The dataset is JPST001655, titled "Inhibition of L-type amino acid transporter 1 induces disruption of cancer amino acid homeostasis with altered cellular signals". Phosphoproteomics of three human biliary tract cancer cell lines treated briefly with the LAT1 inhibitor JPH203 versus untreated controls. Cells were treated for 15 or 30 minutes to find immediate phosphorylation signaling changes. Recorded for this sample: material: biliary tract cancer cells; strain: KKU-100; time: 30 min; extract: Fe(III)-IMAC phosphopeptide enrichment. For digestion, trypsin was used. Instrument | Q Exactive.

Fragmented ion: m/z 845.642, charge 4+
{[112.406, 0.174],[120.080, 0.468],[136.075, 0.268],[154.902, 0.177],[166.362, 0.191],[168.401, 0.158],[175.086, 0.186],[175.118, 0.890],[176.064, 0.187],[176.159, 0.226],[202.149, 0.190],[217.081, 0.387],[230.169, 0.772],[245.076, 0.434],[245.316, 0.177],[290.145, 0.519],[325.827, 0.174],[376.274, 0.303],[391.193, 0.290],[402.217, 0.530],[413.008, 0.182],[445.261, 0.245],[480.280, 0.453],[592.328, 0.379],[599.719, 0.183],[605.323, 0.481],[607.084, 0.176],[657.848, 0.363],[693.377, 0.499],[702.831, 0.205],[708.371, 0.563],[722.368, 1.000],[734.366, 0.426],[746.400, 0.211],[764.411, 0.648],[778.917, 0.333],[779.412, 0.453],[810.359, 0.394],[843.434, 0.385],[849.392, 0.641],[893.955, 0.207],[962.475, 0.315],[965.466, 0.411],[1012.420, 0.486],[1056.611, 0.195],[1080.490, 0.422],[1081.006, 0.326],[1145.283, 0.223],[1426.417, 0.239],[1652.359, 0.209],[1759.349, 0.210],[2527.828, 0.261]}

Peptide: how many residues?
The peptide is 25 residues long.

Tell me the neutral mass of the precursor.
By the relation M = (m/z − 1.00728) × 4, M is 3378.539 Da.

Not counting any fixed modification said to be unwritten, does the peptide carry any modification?
Yes, list a TMT 6/10/11-plex tag on the N-terminus and a TMT 6/10/11-plex tag on K5.

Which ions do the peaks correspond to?
175.118: y1+, 217.081: int. SE, 230.169: intact tag, 245.076: int. ED, 391.193: y3+, 402.217: b2+, 445.261: a3+, 480.280: b5++, 605.323: y5+, 657.848: b8++, 722.368: b9++, 734.366: y6+, 778.917: b10++, 779.412: b10++ iso1, 843.434: b11++, 849.392: y7+, 962.475: y8+, 965.466: b13++, 1056.611: b6+, 1080.490: b15++

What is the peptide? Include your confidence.
[+229.1629]-GDAEK[+229.1629]PEEELEEDDDEELDETLSER 99%

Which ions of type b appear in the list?
b2, b5, b6, b8, b9, b10, b11, b13 and b15.

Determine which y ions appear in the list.
y1, y3, y5, y6, y7 and y8.